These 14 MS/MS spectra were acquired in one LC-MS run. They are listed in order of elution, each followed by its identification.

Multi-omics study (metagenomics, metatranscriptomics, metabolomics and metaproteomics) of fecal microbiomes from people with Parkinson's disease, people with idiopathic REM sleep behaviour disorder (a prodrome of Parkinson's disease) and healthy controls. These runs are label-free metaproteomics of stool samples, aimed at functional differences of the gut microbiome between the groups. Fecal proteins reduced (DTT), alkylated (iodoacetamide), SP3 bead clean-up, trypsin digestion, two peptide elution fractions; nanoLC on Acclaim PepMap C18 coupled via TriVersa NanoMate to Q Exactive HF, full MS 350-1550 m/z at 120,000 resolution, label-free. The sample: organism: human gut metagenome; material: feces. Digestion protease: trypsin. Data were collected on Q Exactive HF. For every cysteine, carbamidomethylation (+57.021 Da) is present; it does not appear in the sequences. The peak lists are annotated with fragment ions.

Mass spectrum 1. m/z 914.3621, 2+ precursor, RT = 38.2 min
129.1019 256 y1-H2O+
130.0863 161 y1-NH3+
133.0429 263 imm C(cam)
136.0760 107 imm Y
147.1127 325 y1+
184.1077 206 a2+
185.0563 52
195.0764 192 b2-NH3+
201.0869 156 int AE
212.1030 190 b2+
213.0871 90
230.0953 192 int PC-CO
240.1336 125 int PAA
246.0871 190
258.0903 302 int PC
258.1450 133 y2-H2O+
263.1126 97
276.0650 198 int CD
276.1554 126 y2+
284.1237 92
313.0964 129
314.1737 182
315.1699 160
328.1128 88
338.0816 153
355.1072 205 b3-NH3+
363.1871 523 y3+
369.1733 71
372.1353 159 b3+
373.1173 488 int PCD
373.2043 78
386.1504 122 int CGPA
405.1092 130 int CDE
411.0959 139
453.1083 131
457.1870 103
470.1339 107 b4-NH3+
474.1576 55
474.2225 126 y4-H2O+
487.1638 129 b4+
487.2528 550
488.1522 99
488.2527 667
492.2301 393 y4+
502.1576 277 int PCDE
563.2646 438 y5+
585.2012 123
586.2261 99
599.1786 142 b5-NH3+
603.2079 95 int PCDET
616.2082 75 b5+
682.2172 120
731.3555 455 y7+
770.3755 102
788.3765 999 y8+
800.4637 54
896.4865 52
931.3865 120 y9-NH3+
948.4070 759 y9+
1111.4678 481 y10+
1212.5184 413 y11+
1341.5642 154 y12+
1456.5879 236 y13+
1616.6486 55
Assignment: NPCDETYCGPAAESEK (almost certain, 99%)
Explained intensity: 73%

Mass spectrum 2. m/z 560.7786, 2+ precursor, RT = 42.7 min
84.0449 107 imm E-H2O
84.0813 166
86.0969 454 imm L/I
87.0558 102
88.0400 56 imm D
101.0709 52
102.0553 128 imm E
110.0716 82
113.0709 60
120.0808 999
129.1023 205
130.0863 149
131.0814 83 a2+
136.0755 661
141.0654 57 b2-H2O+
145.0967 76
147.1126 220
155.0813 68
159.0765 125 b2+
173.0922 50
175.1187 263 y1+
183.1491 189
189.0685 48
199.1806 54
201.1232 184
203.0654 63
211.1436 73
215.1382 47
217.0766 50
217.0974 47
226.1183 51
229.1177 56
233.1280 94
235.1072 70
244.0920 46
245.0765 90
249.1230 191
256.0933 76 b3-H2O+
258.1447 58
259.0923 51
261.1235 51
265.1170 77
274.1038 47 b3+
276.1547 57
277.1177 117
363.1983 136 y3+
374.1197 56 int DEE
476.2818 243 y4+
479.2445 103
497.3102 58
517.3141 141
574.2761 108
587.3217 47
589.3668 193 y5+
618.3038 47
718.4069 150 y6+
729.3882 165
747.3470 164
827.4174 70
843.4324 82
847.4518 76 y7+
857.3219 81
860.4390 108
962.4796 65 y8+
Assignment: ASDEEILTSR (almost certain, 99%)
Explained intensity: 28%

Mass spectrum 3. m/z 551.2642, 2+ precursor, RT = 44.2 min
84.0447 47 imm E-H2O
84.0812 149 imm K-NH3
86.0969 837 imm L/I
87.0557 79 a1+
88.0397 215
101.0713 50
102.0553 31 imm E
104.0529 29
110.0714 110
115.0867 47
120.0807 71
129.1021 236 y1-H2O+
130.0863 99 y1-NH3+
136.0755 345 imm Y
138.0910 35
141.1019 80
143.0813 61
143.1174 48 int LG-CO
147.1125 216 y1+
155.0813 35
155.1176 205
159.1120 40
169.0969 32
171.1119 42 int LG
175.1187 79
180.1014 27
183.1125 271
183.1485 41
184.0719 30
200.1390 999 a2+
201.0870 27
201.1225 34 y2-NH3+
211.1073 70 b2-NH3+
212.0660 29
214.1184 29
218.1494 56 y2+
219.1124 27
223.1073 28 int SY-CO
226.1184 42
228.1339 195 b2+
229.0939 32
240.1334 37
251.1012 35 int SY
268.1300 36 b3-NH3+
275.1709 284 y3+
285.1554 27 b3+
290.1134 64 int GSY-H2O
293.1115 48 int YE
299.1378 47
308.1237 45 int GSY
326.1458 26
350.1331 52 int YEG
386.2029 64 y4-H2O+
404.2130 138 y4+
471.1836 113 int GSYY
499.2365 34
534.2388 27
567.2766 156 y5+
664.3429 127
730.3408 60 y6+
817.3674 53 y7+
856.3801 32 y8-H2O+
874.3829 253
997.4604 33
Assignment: NLGSYYEGAK (almost certain, 99%)
Explained intensity: 68%

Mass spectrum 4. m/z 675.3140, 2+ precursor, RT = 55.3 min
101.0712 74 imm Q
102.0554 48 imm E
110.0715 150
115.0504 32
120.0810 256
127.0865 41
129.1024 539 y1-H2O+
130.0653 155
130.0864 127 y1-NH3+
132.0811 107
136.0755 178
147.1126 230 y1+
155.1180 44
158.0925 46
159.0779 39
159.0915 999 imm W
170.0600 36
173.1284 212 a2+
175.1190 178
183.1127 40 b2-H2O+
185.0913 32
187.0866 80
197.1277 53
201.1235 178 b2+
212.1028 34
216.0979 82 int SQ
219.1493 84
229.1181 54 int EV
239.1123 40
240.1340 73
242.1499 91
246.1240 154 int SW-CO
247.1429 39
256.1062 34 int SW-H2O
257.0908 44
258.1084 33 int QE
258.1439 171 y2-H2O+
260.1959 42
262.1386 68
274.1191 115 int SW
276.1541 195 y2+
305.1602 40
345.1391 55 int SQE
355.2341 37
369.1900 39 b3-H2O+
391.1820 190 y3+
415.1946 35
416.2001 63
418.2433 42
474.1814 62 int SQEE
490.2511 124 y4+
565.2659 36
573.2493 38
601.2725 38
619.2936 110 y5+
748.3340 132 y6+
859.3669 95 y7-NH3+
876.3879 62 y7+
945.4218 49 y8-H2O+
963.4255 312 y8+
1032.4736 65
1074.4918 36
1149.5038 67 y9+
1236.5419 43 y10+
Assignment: LSWSQEEVDEK (almost certain, 99%)
Explained intensity: 66%

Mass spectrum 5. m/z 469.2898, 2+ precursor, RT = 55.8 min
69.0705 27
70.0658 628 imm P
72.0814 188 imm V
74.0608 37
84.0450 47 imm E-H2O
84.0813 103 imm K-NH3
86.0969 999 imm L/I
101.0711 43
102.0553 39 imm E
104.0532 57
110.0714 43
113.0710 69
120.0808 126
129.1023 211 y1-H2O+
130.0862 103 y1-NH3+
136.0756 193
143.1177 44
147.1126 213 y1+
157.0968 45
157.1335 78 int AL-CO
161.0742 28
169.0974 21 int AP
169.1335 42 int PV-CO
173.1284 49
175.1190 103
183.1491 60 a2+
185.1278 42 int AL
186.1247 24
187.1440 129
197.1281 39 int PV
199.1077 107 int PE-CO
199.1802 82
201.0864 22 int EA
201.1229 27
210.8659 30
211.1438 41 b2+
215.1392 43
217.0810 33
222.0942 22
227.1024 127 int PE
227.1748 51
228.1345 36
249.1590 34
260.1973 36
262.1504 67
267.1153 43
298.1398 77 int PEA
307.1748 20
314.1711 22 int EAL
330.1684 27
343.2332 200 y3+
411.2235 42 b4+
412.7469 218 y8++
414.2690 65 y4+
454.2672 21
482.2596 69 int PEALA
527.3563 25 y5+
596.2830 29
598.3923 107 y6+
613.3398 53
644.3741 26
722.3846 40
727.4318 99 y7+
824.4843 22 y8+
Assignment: LPEALAPVK (almost certain, 99%)
Explained intensity: 70%

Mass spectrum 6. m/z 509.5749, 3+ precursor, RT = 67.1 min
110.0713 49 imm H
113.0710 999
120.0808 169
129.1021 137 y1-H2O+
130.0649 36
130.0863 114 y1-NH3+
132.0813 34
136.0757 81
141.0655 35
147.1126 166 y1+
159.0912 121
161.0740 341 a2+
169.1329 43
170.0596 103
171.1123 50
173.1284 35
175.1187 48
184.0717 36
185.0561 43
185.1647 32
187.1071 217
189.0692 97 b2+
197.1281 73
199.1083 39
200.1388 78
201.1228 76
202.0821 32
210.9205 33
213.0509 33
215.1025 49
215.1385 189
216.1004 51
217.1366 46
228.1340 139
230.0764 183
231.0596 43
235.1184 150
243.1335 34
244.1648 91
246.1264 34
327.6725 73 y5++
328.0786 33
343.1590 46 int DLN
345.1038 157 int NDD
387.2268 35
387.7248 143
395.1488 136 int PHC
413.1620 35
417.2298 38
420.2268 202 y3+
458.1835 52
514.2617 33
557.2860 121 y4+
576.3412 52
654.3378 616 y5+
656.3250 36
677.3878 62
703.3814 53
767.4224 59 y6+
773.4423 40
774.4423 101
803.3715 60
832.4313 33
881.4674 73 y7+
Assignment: GMNDDLNIPHCIK (almost certain, 99%)
Explained intensity: 36%

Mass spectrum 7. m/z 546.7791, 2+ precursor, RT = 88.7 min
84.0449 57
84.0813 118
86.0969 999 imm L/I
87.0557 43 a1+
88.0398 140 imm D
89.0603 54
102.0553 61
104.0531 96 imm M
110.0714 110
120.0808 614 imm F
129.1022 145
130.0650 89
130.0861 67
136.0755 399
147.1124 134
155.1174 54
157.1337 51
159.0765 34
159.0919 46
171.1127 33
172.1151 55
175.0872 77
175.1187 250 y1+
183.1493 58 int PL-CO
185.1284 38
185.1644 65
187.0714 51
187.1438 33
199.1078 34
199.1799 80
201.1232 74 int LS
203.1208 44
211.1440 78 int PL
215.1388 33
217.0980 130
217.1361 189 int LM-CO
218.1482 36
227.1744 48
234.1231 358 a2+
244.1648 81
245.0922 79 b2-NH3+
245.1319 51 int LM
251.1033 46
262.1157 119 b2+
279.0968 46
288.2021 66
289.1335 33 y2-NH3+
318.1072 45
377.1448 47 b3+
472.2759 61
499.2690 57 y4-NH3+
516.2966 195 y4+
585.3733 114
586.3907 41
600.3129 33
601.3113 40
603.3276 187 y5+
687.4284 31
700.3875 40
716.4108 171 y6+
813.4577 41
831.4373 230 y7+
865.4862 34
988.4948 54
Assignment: NFDLSPLMR (almost certain, 99%)
Explained intensity: 58%

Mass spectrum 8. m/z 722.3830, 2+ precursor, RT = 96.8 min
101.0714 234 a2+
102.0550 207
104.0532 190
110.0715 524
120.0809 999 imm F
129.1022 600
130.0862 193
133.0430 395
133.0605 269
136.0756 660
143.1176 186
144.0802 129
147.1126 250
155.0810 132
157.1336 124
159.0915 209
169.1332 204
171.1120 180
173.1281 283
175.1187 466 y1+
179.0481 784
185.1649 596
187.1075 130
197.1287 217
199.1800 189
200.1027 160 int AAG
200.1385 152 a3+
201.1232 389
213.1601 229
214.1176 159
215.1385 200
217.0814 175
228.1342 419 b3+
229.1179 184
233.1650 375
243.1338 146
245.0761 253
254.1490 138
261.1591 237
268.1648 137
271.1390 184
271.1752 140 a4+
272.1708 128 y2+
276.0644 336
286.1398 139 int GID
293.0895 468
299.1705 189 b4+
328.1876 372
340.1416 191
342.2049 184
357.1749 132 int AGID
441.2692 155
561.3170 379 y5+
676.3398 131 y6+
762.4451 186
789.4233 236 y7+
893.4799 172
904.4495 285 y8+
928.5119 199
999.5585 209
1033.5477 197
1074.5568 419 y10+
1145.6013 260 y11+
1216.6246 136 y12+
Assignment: AGVAAGIDIDAFAPR (almost certain, 99%)
Explained intensity: 29%

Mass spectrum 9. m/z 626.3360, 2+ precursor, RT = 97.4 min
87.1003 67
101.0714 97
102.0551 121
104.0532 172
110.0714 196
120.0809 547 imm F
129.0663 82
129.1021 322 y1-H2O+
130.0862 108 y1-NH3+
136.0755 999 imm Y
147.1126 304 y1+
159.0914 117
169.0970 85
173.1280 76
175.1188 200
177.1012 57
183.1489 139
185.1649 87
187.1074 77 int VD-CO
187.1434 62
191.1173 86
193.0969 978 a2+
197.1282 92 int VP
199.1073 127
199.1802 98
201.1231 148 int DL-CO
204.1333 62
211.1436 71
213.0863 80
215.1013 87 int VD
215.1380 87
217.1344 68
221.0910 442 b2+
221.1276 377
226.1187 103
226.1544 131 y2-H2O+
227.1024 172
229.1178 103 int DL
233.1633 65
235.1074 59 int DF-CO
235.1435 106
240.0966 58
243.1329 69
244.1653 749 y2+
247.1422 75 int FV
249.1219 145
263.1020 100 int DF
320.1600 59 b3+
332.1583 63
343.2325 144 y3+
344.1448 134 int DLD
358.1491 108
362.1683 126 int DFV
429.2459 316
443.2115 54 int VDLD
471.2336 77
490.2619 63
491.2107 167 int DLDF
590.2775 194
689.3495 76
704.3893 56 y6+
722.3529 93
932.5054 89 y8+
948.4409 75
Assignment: GYVDLDFVVPK (almost certain, 99%)
Explained intensity: 58%

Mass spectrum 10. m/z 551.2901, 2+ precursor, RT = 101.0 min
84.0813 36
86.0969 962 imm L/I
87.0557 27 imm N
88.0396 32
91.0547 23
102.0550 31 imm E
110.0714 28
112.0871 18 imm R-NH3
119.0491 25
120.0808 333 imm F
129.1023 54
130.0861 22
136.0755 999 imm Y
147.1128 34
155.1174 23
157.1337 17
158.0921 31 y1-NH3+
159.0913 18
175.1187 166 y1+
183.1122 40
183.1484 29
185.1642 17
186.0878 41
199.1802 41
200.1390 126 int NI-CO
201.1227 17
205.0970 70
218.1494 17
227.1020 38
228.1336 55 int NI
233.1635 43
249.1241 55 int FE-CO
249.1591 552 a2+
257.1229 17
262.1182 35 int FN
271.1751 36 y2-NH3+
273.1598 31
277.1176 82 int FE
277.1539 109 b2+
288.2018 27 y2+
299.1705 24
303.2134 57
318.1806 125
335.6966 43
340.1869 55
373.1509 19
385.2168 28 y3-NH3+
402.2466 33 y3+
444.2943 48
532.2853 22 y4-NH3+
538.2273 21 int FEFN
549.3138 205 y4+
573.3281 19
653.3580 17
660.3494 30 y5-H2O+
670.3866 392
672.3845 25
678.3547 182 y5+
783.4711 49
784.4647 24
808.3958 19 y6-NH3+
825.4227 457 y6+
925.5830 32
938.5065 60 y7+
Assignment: YLFEFNIR (almost certain, 99%)
Explained intensity: 74%

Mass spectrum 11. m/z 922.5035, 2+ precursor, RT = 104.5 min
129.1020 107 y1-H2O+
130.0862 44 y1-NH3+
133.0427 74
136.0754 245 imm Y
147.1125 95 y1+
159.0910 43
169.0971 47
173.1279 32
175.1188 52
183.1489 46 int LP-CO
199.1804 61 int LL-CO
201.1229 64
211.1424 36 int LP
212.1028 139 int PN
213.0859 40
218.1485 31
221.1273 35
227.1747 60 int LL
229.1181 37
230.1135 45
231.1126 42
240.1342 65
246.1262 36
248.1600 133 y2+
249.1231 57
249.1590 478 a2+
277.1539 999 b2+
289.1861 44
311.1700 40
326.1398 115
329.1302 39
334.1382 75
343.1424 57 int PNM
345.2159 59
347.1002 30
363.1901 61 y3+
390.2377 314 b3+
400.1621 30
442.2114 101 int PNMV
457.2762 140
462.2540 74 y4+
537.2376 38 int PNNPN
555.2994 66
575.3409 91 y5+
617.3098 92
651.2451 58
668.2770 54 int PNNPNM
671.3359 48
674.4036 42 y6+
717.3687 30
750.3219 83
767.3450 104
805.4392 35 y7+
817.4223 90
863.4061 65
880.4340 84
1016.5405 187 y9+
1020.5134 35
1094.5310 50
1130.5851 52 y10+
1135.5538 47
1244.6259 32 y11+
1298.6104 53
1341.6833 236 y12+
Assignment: YLLLPNNPNMVIVDTK (almost certain, 99%)
Explained intensity: 64%

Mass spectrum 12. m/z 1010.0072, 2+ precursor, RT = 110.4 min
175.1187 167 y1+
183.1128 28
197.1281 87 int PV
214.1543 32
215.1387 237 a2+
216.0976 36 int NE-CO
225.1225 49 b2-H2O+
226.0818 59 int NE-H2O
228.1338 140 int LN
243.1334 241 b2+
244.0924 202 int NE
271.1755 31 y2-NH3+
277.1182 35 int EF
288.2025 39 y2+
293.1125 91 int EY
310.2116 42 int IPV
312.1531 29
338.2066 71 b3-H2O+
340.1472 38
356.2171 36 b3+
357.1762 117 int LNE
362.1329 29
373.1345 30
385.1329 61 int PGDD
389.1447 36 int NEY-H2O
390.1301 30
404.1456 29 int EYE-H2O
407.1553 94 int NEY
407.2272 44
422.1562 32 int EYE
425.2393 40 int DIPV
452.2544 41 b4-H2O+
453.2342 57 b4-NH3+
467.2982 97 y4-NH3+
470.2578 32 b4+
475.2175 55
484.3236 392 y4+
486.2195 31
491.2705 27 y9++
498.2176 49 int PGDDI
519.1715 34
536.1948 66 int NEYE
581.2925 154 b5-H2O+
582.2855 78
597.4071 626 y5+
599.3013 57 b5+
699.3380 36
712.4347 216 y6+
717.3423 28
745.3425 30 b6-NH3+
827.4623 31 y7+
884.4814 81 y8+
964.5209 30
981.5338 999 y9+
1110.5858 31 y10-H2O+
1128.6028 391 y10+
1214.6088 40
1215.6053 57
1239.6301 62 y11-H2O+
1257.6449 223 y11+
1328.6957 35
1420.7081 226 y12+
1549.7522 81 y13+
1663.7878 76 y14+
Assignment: ELLNEYEFPGDDIPVIR (almost certain, 99%)
Explained intensity: 90%

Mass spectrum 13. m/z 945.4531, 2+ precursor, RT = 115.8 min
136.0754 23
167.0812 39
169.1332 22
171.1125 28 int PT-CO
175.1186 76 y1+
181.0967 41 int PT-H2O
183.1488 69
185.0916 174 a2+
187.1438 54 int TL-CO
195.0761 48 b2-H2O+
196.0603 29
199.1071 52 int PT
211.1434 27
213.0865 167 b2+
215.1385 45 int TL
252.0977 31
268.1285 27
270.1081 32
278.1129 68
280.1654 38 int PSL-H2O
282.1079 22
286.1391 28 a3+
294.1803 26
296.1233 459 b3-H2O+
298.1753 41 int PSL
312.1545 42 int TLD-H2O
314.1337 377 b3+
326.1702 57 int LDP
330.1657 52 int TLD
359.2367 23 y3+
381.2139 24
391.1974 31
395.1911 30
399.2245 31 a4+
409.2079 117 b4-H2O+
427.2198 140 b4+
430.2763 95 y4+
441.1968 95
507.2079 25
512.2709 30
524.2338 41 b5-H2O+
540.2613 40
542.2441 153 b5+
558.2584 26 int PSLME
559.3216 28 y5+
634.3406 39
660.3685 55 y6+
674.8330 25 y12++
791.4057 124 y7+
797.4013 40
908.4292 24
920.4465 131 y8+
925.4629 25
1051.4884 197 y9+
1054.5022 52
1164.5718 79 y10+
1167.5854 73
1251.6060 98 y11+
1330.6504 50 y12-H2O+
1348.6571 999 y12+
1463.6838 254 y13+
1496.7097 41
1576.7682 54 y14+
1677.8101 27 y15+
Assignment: DPTLDPSLMEMTEAALR (almost certain, 99%)
Explained intensity: 82%
Likely also present: LAPLDDVLEQYGSELTK [z=2] - y6+ = 634.34; y7+ = 797.40; y8+ = 925.46; y9+ = 1054.50; y10+ = 1167.59; y13+ = 1496.71

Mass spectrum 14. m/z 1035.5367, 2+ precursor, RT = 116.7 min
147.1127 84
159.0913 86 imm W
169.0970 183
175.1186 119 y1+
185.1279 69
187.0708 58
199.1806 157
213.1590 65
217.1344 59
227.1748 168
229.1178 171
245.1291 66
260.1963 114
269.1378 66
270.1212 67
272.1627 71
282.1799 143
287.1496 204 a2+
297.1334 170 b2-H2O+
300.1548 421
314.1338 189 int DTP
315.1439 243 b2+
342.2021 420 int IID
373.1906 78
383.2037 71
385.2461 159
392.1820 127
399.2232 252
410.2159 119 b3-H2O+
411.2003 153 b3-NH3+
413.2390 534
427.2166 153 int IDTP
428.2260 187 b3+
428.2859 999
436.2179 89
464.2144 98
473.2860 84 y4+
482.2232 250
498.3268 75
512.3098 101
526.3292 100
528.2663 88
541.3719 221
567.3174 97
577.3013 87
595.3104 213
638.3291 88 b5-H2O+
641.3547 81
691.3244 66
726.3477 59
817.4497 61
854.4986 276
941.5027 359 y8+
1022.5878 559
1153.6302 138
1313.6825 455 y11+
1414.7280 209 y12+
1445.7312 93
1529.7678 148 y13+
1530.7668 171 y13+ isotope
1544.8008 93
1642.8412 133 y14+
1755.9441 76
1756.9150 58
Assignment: QWIIDTPFQPELENAIR (almost certain, 99%)
Explained intensity: 34%